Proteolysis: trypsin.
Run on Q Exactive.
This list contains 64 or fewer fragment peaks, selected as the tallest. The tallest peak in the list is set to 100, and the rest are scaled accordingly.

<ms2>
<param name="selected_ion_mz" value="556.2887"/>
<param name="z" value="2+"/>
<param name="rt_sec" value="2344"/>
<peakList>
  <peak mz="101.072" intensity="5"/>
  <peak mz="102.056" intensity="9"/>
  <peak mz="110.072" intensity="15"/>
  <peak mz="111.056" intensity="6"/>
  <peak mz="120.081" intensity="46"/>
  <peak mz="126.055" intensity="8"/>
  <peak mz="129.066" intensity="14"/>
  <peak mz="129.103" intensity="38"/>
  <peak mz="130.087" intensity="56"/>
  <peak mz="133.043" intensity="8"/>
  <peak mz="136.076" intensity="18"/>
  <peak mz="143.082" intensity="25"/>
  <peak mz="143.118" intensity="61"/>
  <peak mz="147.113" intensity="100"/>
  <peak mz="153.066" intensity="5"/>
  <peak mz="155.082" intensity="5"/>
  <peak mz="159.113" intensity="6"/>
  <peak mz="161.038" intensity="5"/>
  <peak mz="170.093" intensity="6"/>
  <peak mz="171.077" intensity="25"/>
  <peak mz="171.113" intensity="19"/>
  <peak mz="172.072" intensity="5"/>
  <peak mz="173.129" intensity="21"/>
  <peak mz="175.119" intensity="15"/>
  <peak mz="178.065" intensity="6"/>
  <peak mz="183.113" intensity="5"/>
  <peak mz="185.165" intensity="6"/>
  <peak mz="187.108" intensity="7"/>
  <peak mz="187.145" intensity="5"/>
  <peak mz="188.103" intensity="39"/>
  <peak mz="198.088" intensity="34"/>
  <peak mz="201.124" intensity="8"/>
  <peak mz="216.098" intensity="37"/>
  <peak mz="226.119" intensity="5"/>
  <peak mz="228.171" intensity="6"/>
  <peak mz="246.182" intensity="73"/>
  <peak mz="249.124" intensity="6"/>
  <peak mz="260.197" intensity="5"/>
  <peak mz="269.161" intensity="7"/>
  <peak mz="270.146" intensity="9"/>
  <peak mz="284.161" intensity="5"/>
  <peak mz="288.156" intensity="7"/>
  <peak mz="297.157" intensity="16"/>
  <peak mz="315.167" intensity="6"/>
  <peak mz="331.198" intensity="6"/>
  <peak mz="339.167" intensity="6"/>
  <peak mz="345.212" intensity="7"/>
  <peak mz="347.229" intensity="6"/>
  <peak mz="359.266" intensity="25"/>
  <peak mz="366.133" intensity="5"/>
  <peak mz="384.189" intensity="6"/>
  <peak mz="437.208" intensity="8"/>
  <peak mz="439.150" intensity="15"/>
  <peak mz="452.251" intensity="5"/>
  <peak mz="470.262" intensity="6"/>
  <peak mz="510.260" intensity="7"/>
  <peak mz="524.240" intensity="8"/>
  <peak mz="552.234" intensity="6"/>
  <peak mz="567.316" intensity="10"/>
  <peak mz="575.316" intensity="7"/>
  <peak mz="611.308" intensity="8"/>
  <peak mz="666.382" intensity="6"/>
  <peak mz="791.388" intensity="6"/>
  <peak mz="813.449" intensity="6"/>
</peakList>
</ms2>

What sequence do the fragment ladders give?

From precursor m/z 556.2887 and charge 2+, the neutral mass comes to 1110.563 Da.

y series, C-terminal residue first, counted from water plus a proton (19.018):
y1 147.113: +128.095 = K
y2 246.182: +99.069 = V
y3 359.266: +113.084 = L/I
y4 510.260: +150.994 = C(+47.98)
y5 611.308: +101.048 = T
Delta mass, final y ion to intact peptide (MH+): 500.26 = a gap that this step does not resolve

Reading from the N-terminal end, the b series starts at a proton (1.007):
b2 216.098: +215.091 = a gap, perhaps N + T, or Q + S
b3 315.167: +99.069 = V

From b 315.167, y 611.308 and the neutral mass: 186.10 = a gap, perhaps S + V

That gives {215.091}V{186.10}TC[Trioxidation]LVK; these steps do not settle the rest. I and L are not distinguished.

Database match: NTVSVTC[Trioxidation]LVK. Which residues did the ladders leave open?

NT weighs 215.091, for the gap of 215.091.
SV weighs 186.100, for the gap of 186.10.
The whole peptide comes to 1110.559 Da, against 1110.563 measured.

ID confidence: very likely
Peak identities:
129.10  y1-H2O
130.09  y1-NH3
147.11  y1
159.11  int. VS-CO
173.13  int. TV-CO
183.11  int. TV-H2O
187.11  int. VS
188.10  a2
198.09  b2-H2O
201.12  int. TV
216.10  b2
228.17  y2-H2O
246.18  y2
270.15  int. TVS-H2O
288.16  int. TVS
297.16  b3-H2O
315.17  b3
359.27  y3
366.13  int. TC[Trioxidation]L
384.19  b4-H2O
439.15  int. SVTC[Trioxidation]
510.26  y4
611.31  y5